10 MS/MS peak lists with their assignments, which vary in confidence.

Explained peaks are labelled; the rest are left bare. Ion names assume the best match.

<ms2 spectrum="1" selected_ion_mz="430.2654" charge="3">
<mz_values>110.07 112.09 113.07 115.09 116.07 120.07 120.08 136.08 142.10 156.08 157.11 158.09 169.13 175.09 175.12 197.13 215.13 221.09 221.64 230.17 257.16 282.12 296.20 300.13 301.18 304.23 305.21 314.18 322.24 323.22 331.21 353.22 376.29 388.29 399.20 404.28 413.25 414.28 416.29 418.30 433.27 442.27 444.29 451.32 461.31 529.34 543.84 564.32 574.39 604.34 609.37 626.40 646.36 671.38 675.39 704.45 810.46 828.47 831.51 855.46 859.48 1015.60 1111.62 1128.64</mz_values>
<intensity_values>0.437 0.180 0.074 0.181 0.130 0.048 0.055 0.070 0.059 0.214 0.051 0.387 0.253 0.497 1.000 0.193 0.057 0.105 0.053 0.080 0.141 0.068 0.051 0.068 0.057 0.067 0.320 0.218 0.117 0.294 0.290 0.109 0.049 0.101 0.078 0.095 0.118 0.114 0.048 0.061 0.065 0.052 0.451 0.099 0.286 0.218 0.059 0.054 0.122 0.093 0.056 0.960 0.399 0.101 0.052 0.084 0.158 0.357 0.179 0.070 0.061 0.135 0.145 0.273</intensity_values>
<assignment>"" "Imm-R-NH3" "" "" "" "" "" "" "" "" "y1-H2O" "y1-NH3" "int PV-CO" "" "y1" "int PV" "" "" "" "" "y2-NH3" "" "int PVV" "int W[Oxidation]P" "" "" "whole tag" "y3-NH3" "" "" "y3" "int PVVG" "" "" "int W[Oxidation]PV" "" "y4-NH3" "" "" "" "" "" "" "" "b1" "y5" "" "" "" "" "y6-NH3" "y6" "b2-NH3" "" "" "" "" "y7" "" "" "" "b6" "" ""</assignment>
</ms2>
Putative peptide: [TMTpro]-RW[Oxidation]PVVGVR 0.90
Chemical formula: C53[13C]7H98N16[15N]2O13
Monoisotopic mass: 1287.7736 Da

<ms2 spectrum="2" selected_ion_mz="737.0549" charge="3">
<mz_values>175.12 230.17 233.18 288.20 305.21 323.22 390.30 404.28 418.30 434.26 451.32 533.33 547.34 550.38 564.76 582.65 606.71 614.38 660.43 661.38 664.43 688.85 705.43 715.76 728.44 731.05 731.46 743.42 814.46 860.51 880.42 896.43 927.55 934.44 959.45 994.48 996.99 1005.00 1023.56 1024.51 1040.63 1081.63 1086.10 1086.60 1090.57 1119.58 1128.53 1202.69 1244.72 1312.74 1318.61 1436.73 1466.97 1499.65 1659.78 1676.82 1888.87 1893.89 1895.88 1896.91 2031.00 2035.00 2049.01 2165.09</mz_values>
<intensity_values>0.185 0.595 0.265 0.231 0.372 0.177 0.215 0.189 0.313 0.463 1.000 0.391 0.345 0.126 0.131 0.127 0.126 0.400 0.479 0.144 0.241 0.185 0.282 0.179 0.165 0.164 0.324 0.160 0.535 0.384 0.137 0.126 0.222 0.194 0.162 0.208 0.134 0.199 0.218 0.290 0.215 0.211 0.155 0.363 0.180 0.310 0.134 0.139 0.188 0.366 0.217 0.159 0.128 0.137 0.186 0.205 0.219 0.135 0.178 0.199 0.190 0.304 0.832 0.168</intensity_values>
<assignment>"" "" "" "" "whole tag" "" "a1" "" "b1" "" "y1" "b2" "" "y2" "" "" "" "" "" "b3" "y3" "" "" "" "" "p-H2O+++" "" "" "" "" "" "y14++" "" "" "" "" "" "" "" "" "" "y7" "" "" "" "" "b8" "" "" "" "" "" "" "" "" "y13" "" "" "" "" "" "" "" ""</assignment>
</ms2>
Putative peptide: [TMTpro]-LDQTGGVDFQAANVK[TMTpro] + a calcium ion in place of two protons (+37.947 Da) (site open) 0.90

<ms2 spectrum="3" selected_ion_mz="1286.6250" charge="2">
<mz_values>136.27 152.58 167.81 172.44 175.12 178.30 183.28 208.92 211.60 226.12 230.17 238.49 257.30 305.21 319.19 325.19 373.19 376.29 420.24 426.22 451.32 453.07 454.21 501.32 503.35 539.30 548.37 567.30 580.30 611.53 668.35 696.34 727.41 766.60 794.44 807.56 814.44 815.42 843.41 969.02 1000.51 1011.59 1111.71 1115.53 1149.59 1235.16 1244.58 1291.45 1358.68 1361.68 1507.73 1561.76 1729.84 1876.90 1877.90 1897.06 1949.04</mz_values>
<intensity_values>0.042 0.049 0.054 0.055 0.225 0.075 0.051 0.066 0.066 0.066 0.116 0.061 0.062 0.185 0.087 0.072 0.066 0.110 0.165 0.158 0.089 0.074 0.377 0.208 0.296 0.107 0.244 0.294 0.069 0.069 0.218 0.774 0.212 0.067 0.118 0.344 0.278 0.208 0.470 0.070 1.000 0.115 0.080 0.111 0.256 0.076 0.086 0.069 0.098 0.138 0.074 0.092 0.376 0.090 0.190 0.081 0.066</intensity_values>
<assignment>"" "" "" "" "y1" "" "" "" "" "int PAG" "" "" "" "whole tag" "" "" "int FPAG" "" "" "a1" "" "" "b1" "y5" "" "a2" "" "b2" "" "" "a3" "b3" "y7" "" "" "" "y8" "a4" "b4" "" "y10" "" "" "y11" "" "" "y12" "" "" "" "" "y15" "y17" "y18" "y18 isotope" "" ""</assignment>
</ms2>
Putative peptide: [+304.2071]-C[+45.9877]LEFPAGFIEDGESPEAAALR 0.90

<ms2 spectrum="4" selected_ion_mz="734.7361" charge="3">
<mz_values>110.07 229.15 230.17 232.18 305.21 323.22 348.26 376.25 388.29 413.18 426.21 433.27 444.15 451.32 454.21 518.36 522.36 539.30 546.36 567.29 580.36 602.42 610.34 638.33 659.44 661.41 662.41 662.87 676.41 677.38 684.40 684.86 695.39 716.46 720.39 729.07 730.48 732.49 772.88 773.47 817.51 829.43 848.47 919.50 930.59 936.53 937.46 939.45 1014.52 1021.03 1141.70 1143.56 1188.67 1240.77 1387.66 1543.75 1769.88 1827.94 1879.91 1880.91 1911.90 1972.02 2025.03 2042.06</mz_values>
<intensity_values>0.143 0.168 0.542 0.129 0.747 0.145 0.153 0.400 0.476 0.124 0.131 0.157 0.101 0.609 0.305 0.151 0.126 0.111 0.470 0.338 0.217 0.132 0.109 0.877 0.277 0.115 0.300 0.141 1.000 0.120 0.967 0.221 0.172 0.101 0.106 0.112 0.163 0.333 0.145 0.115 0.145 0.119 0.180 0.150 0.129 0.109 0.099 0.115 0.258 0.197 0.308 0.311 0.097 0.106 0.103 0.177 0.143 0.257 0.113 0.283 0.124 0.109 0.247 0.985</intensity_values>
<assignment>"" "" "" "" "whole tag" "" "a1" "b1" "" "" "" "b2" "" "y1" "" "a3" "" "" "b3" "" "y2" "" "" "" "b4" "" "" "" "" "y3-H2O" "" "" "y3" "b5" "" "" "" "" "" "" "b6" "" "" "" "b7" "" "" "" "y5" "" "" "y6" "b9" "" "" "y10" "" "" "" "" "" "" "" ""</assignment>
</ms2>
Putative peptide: [TMTpro]-AGLLGTLEEM[Dioxidation]RDEK[TMTpro] 0.85
Chemical formula: C81[13C]14H162N20[15N]4O32S
Monoisotopic mass: 2201.1859 Da

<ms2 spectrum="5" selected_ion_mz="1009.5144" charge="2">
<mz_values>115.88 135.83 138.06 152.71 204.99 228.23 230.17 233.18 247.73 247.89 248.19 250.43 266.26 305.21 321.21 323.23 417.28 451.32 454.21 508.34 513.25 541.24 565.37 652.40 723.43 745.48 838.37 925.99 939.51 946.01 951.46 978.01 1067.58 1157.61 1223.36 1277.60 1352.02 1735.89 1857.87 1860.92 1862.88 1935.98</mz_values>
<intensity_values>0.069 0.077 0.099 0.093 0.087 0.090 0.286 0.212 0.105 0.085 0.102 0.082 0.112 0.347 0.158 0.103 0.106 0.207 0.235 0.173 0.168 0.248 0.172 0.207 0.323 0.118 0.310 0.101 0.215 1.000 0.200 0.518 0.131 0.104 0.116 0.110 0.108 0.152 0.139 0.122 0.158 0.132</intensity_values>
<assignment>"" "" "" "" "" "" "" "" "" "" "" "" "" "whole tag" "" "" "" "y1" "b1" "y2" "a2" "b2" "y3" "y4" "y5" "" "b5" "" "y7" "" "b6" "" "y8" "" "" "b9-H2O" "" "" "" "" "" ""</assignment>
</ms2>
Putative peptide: [+304.2071]-C[+45.9877]SPAELQTDASGGK[+304.2071] 0.90

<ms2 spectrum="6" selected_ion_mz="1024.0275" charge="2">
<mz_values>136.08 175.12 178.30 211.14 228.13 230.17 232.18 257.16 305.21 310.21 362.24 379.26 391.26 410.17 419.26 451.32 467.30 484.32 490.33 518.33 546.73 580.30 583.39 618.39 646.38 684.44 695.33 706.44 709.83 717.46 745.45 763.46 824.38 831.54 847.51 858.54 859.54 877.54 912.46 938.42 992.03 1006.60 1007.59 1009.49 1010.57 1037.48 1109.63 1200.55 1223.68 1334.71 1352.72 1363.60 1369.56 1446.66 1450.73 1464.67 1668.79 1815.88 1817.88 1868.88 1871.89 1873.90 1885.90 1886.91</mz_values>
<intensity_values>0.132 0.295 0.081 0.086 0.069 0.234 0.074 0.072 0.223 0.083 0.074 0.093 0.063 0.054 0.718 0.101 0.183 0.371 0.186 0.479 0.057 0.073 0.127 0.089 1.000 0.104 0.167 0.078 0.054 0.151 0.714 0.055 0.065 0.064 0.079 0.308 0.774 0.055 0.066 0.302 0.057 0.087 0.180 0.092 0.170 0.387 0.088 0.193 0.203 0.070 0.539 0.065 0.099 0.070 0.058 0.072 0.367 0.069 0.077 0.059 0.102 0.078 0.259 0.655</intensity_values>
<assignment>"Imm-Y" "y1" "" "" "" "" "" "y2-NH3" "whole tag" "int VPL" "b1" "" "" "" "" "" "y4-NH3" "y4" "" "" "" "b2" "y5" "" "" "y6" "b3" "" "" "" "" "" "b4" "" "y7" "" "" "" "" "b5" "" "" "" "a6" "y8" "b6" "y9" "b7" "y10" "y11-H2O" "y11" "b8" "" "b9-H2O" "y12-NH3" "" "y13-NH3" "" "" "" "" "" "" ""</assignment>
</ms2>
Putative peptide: [TMTpro]-GW[Dioxidation]DENVYYTVPLVR 0.90
Chemical formula: C88[13C]7H140N20[15N]2O28
Monoisotopic mass: 2046.0383 Da

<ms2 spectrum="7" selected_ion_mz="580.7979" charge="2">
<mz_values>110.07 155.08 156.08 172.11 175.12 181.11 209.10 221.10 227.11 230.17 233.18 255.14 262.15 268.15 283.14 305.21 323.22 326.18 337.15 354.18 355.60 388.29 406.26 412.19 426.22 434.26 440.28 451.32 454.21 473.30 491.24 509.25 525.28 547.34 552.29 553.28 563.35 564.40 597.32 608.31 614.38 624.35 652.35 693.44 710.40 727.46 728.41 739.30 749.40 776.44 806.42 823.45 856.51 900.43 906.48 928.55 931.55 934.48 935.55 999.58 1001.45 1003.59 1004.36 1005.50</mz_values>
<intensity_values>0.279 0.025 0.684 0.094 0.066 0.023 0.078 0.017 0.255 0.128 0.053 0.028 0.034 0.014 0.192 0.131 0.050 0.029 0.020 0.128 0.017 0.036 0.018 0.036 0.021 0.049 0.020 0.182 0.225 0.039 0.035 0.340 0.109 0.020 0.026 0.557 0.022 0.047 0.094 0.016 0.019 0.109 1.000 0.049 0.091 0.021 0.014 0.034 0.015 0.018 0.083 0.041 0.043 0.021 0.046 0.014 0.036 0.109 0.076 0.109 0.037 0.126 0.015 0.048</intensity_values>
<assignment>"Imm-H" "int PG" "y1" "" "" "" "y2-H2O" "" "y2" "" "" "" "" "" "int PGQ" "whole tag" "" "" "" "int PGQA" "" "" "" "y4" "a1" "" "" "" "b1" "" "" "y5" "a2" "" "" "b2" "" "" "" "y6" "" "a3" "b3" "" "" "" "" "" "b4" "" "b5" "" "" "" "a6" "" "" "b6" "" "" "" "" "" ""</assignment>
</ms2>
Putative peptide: [+304.2071]-C[+45.9877]VVPGQAH 0.90

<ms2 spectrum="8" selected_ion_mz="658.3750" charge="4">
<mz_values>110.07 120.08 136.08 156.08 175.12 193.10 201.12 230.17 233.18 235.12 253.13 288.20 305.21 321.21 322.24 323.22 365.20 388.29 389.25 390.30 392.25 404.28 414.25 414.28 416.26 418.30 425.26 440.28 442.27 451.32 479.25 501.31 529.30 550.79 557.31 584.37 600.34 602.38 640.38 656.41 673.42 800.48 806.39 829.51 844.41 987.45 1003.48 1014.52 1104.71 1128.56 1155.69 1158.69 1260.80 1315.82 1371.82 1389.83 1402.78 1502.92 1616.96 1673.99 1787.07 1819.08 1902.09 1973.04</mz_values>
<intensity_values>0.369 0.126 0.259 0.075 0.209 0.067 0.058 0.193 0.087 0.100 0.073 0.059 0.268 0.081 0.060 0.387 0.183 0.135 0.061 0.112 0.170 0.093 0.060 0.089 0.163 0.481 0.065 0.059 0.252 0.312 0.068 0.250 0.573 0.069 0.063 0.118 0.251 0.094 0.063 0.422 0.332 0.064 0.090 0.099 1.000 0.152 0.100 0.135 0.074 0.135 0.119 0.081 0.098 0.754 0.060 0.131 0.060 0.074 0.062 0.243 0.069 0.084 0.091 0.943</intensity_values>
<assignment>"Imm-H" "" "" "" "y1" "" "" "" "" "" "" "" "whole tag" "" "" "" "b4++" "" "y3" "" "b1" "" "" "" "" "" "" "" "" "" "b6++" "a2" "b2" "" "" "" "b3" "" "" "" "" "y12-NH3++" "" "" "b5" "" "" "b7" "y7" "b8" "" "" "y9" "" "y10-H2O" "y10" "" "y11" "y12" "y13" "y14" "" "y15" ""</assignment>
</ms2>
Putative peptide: [TMTpro]-SHAEDLGNLEGVK[TMTpro]P[Oxidation]AVLTR 0.40

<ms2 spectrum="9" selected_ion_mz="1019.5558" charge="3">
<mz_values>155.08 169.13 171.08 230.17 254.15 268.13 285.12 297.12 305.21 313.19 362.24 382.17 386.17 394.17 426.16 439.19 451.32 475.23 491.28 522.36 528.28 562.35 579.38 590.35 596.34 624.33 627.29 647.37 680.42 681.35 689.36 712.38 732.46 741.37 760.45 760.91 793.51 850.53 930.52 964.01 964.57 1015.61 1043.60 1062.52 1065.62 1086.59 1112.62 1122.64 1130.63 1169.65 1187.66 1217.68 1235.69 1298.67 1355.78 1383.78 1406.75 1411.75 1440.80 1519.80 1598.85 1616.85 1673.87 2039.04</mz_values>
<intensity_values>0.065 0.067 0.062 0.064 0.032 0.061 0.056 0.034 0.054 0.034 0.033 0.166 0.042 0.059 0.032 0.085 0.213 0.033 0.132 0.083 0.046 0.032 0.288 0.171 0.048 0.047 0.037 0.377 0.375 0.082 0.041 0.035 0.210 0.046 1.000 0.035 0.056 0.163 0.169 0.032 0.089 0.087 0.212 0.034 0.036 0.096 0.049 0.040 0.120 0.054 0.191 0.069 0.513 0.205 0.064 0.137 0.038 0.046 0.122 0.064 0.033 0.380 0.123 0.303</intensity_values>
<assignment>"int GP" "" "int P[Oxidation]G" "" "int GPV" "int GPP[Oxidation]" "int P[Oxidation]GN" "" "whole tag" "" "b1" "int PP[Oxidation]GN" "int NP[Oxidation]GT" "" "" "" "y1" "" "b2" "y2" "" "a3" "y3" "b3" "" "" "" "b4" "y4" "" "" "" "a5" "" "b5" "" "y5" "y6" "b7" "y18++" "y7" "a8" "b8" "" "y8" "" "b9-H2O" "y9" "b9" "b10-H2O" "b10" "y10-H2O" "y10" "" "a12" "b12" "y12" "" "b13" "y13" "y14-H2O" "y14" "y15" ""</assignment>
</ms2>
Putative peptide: [TMTpro]-GEVGLP[Oxidation]GLSGPVGPP[Oxidation]GNP[Oxidation]GTNGLTGAK[TMTpro] 0.75

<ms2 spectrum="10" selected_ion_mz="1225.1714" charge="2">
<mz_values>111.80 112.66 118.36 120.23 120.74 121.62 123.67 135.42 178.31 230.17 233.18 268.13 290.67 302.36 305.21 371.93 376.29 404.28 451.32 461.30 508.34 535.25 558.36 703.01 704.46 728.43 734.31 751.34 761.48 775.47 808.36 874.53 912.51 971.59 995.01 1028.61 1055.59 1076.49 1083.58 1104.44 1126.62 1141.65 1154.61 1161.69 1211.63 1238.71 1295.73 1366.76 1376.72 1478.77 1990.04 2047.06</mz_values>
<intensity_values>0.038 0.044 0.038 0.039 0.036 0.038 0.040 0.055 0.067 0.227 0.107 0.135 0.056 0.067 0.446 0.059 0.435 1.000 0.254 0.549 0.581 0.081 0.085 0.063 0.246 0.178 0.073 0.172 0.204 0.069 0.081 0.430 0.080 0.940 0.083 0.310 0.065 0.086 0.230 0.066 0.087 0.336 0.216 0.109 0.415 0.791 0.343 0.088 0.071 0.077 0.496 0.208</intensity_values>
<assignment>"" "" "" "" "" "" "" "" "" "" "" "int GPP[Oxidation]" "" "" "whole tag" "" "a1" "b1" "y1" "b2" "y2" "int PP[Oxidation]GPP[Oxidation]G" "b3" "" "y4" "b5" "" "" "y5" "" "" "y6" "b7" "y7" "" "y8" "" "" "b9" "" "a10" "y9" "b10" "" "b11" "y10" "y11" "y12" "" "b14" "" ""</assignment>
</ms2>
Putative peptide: [TMTpro]-VGPP[Oxidation]GPSGNAGPP[Oxidation]GPP[Oxidation]GPVGK[TMTpro] 0.75

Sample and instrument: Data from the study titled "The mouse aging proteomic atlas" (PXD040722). The sample under study is from Mus musculus. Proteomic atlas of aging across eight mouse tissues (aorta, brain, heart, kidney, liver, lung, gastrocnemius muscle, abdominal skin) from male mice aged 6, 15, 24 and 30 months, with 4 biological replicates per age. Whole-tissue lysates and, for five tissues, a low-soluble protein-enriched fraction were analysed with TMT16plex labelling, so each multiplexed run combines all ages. Protein cleavage by trypsin. MS used: Orbitrap Fusion Lumos.